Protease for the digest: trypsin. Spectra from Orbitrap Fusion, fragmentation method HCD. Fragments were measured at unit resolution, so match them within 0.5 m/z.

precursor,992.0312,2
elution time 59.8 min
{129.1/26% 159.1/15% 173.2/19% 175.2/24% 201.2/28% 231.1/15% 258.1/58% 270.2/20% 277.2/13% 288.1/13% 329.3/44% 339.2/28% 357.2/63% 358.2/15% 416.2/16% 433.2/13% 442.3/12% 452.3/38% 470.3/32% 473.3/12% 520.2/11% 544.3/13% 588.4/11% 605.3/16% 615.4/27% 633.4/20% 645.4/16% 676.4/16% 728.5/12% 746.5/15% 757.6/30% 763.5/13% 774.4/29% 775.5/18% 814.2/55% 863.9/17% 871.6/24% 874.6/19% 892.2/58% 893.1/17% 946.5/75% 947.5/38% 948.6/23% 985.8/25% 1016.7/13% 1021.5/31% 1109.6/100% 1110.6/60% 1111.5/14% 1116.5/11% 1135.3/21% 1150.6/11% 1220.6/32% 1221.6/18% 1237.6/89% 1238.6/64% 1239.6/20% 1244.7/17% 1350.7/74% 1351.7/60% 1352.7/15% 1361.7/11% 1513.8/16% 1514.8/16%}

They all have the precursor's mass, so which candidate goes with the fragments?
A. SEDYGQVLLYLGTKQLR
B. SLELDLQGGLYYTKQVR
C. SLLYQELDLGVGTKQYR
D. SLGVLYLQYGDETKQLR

Choice D, SLGVLYLQYGDETKQLR. b and y ions matched to peaks: 7 for A, 5 for B, 6 for C and 24 for D.

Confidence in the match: 0.99
Assignments:
173.2 → a2
175.2 → y1
201.2 → b2
258.1 → b3
270.2 → y2-H2O
288.1 → y2
329.3 → a4
339.2 → b4-H2O
357.2 → b4
358.2 → b4 M+1
416.2 → y3
442.3 → a5
452.3 → b5-H2O
470.3 → b5
544.3 → y4
605.3 → a6
615.4 → b6-H2O
633.4 → b6
645.4 → y5
728.5 → b7-H2O
746.5 → b7
757.6 → y12++
774.4 → y6
775.5 → y6 M+1
814.2 → y13++
874.6 → b8
892.2 → y15++
946.5 → y8
947.5 → y8 M+1
1109.6 → y9
1110.6 → y9 M+1
1220.6 → y10-NH3
1221.6 → y10-NH3 M+1
1237.6 → y10
1238.6 → y10 M+1
1350.7 → y11
1351.7 → y11 M+1
1513.8 → y12
1514.8 → y12 M+1